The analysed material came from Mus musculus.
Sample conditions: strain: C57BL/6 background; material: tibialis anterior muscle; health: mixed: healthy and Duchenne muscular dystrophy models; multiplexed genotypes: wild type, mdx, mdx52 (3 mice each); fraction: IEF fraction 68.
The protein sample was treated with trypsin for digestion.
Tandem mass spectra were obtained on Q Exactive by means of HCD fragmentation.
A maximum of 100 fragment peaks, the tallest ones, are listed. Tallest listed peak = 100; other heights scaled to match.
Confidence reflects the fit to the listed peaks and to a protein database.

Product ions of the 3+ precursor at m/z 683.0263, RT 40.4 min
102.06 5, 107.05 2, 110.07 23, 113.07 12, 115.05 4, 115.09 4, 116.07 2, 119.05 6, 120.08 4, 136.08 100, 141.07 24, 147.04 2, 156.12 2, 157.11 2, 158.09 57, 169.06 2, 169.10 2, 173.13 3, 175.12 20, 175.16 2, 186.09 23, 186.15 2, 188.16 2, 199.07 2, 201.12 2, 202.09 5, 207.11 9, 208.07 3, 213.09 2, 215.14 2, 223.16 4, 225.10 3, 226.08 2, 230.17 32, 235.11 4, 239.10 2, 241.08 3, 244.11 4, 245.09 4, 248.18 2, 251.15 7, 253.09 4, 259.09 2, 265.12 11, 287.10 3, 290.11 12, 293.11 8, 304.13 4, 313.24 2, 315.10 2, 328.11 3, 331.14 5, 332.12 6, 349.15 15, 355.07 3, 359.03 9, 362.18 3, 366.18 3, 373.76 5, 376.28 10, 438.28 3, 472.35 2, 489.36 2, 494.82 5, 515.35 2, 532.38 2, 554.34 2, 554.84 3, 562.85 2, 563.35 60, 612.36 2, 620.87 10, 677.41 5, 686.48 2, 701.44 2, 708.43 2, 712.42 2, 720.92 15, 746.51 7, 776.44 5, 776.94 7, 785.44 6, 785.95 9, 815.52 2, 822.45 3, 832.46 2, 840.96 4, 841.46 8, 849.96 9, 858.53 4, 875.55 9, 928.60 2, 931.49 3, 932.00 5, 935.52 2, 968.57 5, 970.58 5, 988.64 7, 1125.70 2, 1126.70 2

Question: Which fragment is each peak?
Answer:
102.06 immonium E
110.07 immonium H
136.08 immonium Y
157.11 y1-H2O
158.09 a2
169.06 b2-NH3
173.13 internal-SL-CO
175.12 y1
186.09 b2
201.12 internal-SL
207.11 internal-AY-CO
215.14 internal-TL
223.16 internal-HL-CO
225.10 internal-DH-CO
230.17 intact tag
235.11 internal-AY
241.08 internal-EE-H2O
251.15 internal-HL
253.09 internal-DH
259.09 internal-EE
265.12 internal-YE-CO
293.11 internal-YE
331.14 b3-H2O
332.12 b3-NH3
349.15 b3
366.18 internal-LDH
373.76 y4^2
438.28 y5^2
494.82 y6^2
515.35 y2-NH3
532.38 y2
554.34 y7-H2O^2
554.84 y7-NH3^2
563.35 y7^2
612.36 y8-NH3^2
620.87 y8^2
677.41 y9^2
701.44 internal-ETLK[TMT6plex]
720.92 y10^2
746.51 y4
776.44 y11-H2O^2
776.94 y11-H2O^2 13C
785.44 y11^2
785.95 y11^2 13C
840.96 y12-H2O^2
841.46 y12-NH3^2
849.96 y12^2
858.53 y5-NH3
875.55 y5
931.49 y13^2
932.00 y13^2 13C
988.64 y6
1125.70 y7
1126.70 y7 13C

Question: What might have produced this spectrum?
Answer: NAYEESLDHLETLK[TMT6plex]R
Probability correct: 99%

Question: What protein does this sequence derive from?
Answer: Myosin-1 (Myh1, Q5SX40), residues 1493 to 1507.

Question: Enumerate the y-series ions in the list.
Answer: y1, y2, y4, y5, y6, y7, y8, y9, y10, y11, y12 and y13.